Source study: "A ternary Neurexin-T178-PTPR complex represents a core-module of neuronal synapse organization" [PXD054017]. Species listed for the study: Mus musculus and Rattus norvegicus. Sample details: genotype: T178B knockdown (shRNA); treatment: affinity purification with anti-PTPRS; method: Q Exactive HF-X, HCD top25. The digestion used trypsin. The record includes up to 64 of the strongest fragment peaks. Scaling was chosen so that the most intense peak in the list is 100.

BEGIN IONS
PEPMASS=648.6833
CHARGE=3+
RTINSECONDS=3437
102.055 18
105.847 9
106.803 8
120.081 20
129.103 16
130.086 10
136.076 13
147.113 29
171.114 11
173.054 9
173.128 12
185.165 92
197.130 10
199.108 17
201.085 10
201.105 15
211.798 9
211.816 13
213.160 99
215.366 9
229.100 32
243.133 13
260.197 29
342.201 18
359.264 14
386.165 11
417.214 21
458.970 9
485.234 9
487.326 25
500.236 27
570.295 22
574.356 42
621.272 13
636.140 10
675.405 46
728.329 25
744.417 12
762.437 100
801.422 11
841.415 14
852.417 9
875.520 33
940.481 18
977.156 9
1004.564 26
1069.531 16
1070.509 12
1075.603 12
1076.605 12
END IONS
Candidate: VLEPMPTTAEISTSGAVLK
Conf.: 0.99
Calculated monoisotopic mass: 1943.0285 Da
Precursor error: -0.2 ppm
Backbone bonds with an ion: 13 of 18
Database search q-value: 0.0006
Protein: Contactin-1 (Cntn1, Q63198)
Position in protein: 278-296
Taxon: Rattus norvegicus
Measured neutral mass: 1943.028 Da
Order taken from the database: V1-L2, P4-M5, P6-T8, G15-A16
Identified fragments: E immonium (102.06) | y1-H2O (129.10) | y1-NH3 (130.09) | y1 (147.11) | internal-AV (171.11) | a2 (185.17) | internal-PT (199.11) | internal-AE (201.09) | internal-PM-CO (201.11) | b2 (213.16) | internal-PM (229.10) | internal-LE (243.13) | y2 (260.20) | b3 (342.20) | y3 (359.26) | y5 (487.33) | internal-PTTAE (500.24) | b5 (570.30) | y6 (574.36) | y7 (675.41) | y8 (762.44) | y9 (875.52) | b9 (940.48) | y10 (1004.56) | b10 (1069.53) | y11 (1075.60) | y11 isotope (1076.61)